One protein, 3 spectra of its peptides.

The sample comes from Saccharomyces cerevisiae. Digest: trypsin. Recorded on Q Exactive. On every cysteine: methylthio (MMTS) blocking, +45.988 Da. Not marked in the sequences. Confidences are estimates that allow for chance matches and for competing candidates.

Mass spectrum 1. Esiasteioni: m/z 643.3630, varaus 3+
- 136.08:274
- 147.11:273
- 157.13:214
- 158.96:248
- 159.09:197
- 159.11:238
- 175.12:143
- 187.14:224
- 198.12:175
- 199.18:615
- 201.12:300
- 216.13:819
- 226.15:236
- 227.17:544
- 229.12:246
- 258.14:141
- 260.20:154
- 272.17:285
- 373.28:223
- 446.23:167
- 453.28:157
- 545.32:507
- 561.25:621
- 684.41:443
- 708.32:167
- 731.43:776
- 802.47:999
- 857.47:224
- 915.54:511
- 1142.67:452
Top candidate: SKTEDPKGGIIASVGDILK
Probability: 99%
Fragment annotation:
y_1 +K: 147.11
y_2 +L: 260.20
y_3 +I: 373.28
y_3++: 187.14
y_5 +GD: 545.32
y_7 +SV: 731.43
y_8 +A: 802.47
y_9 +I: 915.54
y_12 +GGI: 1142.67
y_14++ +PK: 684.41
b_2 +SK: 216.13
b_4 +TE: 446.23
b_5 +D: 561.25
b_2-H2O: 198.12
int II-CO: 199.18
int DI-CO: 201.12
int PK: 226.15
int II: 227.17
int DI: 229.12
int ASV: 258.14
int PKGGI: 453.28

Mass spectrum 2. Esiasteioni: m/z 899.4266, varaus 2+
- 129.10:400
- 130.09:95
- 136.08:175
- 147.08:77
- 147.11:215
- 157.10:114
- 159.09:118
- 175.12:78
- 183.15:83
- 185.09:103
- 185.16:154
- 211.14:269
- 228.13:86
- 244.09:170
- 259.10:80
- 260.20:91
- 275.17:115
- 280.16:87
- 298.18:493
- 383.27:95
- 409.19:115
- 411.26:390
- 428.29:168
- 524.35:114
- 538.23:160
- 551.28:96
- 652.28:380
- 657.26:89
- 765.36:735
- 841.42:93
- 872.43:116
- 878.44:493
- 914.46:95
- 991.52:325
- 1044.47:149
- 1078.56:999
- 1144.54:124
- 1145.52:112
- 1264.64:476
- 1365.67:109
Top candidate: SSSGNTWSLILNECLK
Probability: 99%
Fragment annotation:
y_1 +K: 147.11
y_2 +L: 260.20
y_3 +C: 409.19
y_4 +E: 538.23
y_5 +N: 652.28
y_6 +L: 765.36
y_7 +I: 878.44
y_8 +L: 991.52
y_9 +S: 1078.56
y_10 +W: 1264.64
y_11 +T: 1365.67
y_1-H2O: 129.10
y_1-NH3: 130.09
b_3-H2O: 244.09
a_2: 147.08
int LN: 228.13
int SGN: 259.10
Imm-W: 159.09

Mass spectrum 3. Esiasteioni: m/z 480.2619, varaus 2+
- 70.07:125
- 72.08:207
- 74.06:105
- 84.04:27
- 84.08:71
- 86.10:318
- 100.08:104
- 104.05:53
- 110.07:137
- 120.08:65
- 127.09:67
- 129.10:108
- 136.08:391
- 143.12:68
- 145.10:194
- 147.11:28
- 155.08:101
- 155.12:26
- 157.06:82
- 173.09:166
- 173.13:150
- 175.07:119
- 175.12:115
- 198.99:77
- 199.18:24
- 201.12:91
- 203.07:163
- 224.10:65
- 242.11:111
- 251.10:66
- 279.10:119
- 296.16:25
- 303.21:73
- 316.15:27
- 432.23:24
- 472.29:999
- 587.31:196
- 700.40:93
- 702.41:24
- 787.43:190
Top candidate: ATSLDPSLR
Probability: 99%
Fragment annotation:
y_1 +R: 175.12
y_4 +PSL: 472.29
y_5 +D: 587.31
y_6 +L: 700.40
y_7 +S: 787.43
b_2 +AT: 173.09
b_2-H2O: 155.08
b_3-H2O: 242.11
a_2: 145.10
int SL-CO: 173.13
int SL: 201.12
int SLD: 316.15
Imm-P: 70.07
Imm-T: 74.06
Imm-L/I: 86.10

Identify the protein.
Nucleoporin NDC1 (NDC1, P32500).

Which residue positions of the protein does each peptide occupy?
ATSLDPSLR (298-306), SSSGNTWSLILNECLK (316-331), SKTEDPKGGIIASVGDILK (535-553).

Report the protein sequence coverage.
44 of 655 residues; coverage 7%.